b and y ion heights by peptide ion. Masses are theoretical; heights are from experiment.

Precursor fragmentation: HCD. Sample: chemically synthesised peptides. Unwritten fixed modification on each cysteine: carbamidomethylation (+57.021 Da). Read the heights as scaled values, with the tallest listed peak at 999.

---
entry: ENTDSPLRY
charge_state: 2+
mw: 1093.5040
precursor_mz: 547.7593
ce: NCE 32
mz: [182.081, 244.093, 274.663, 318.179, 338.182, 345.140, 451.266, 548.319, 635.351, 750.378, 851.426, 965.469]
I: [90, 110, 50, 10, 150, 20, 80, 999, 819, 400, 350, 30]
ion: ["y1", "b2", "y4++", "y5++", "y2", "b3", "y3", "y4", "y5", "y6", "y7", "y8"]

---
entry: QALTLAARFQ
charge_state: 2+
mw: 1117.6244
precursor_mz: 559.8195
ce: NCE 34
mz: [147.076, 200.103, 294.145, 313.187, 353.206, 414.235, 450.246, 486.785, 521.283, 592.320, 705.404, 806.452, 825.494, 919.536, 990.573]
I: [70, 360, 90, 260, 10, 40, 100, 30, 390, 999, 579, 709, 10, 490, 80]
ion: ["y1", "b2", "y2", "b3", "y6++", "b4", "y3", "b9++", "y4", "y5", "y6", "y7", "b8", "y8", "y9"]

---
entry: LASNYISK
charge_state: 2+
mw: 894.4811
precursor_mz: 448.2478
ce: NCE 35
mz: [147.113, 185.128, 234.145, 272.160, 347.229, 386.203, 510.292, 549.267, 624.335, 711.367, 782.404]
I: [210, 699, 999, 30, 529, 20, 230, 80, 110, 729, 549]
ion: ["y1", "b2", "y2", "b3", "y3", "b4", "y4", "b5", "y5", "y6", "y7"]

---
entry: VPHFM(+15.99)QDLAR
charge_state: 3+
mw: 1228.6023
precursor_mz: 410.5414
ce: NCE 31
mz: [175.119, 180.124, 197.128, 241.132, 246.156, 314.649, 334.187, 359.240, 375.184, 436.192, 448.718, 474.267, 481.256, 517.248, 565.774, 602.326, 628.291, 749.361, 756.350, 871.377, 896.429, 1033.488]
I: [480, 20, 40, 20, 490, 30, 130, 999, 10, 10, 20, 480, 110, 679, 400, 260, 80, 160, 10, 30, 410, 30]
ion: ["y1", "y3++", "b2", "b4++", "y2", "b5++", "b3", "y3", "y6++", "b7++", "y7++", "y4", "b4", "y8++", "y9++", "y5", "b5", "y6", "b6", "b7", "y7", "y8"]

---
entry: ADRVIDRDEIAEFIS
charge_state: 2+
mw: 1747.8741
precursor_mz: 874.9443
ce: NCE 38
mz: [187.071, 219.134, 343.172, 413.730, 471.244, 535.765, 555.325, 592.307, 627.826, 670.352, 692.347, 765.881, 781.912, 808.409, 822.423, 1079.537, 1406.716]
I: [80, 100, 220, 80, 599, 490, 90, 100, 200, 569, 999, 340, 290, 150, 120, 260, 90]
ion: ["b2", "y2", "b3", "b7++", "b8++", "b9++", "b5", "b10++", "b11++", "b6", "b12++", "b13++", "y13++", "y7", "b14++", "y9", "y12"]